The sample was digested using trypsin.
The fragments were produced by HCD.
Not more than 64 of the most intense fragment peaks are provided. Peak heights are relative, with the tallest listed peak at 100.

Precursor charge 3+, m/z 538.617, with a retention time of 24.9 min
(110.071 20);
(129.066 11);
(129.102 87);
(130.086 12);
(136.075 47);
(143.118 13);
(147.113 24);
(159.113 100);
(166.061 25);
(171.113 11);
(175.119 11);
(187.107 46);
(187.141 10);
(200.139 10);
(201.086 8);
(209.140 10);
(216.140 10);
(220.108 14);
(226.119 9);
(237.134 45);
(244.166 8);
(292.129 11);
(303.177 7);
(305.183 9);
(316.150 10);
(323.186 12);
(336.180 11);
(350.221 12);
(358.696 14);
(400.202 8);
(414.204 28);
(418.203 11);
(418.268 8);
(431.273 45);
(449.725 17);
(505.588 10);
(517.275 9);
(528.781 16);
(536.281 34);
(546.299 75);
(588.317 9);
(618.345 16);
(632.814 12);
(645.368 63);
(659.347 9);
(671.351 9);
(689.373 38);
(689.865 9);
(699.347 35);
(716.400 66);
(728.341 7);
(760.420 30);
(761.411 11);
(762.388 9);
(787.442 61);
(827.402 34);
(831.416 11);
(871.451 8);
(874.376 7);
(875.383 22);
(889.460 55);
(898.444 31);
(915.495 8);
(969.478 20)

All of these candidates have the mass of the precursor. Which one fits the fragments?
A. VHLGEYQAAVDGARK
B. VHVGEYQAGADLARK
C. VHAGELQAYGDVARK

A: VHLGEYQAAVDGARK.

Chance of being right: 99%
What each peak is: y1 = 147.11; y4 = 431.27; y4^2 = 216.14; y5 = 546.30; y6 = 645.37; y6^2 = 323.19; y7 = 716.40; y8 = 787.44; y9 = 915.50; y12^2 = 632.81; b2 = 237.13; b3 = 350.22; b5 = 536.28; b6 = 699.35; b7 = 827.40; b7^2 = 414.20; b8 = 898.44; b8^2 = 449.73; b9 = 969.48; y1-18 = 129.10; y1-17 = 130.09; a2 = 209.14; a6 = 671.35; int(GA) = 129.07; int(LG-28) = 143.12; int(LG) = 171.11; int(YQ) = 292.13; H immonium = 110.07; Y immonium = 136.08